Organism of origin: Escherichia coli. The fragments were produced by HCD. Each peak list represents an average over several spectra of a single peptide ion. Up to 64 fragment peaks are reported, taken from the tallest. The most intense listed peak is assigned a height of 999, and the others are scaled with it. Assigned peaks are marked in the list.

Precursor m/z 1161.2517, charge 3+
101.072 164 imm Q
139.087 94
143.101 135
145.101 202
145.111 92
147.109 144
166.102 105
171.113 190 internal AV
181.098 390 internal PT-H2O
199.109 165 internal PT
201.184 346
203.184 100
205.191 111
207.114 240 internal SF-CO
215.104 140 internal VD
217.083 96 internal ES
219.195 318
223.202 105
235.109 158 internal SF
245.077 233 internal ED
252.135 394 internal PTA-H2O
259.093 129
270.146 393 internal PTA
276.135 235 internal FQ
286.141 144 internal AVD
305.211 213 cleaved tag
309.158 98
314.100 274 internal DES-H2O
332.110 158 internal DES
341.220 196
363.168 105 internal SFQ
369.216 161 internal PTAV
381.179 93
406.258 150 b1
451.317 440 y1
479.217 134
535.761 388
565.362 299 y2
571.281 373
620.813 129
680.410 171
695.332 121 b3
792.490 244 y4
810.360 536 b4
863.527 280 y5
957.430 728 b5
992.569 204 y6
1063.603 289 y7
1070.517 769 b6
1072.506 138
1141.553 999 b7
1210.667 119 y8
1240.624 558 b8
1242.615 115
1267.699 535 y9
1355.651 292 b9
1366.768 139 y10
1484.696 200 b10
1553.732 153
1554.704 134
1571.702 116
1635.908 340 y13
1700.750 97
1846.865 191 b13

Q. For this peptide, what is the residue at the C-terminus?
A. The residue is lysine (K).

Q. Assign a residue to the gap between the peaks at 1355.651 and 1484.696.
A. The gap amounts to 129.045; the matching residue is glutamate (E) at residue mass 129.043.

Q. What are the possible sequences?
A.
* [iTRAQ8plex]-TC[Carbamidomethyl]EDFLAVDESFQPTAVGFAEALNNK[iTRAQ8plex]	near certain